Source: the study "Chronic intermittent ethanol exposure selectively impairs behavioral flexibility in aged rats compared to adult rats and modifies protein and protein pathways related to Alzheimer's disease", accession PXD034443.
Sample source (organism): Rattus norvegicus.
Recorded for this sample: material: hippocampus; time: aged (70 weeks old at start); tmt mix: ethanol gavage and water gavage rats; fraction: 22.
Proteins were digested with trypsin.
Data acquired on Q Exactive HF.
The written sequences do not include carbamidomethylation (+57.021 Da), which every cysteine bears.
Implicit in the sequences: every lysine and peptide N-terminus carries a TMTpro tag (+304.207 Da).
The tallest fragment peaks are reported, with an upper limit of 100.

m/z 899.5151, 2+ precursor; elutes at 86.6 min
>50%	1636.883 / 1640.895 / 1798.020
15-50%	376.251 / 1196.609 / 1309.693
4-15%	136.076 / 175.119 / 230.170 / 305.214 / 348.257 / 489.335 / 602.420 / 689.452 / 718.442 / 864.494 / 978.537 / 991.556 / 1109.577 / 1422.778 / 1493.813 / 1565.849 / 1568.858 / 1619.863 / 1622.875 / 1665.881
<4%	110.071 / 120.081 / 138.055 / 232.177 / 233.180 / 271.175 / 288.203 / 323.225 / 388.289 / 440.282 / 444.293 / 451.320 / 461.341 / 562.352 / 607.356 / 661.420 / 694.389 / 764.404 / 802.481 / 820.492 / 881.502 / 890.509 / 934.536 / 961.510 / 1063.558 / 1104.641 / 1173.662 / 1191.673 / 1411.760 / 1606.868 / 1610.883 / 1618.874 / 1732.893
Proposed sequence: AILSMNGLSYGVIR, 99%
Modified residues: only the fixed ones | Error: +0.7 ppm | Matched intensity: 52% | Protein: Disco-interacting protein 2 homolog B (Dip2b, A0ABK0M0J6) | Organism: Rattus norvegicus | Observed mass: 1797.016 Da
Peak assignments: {"precursor": 1798.020, "y12": 1309.693, "b1": 376.251, "y11": 1196.609, "y13": 1422.778, "b2": 489.335, "y1": 175.119, "b7": 991.556, "b3": 602.420, "immonium Y": 136.076, "y10": 1109.577, "tag ion": 305.214, "y9": 978.537, "b4": 689.452, "a1": 348.257, "y8": 864.494, "y2-NH3": 271.175, "precursor-H2O²⁺": 890.509, "b8": 1104.641, "y6": 694.389, "b5": 820.492, "b6": 934.536, "a2": 461.341, "y9-NH3": 961.510, "y4": 444.293, "b9": 1191.673, "b11": 1411.760, "y5": 607.356, "b9-H2O": 1173.662, "y2": 288.203, "b5-H2O": 802.481}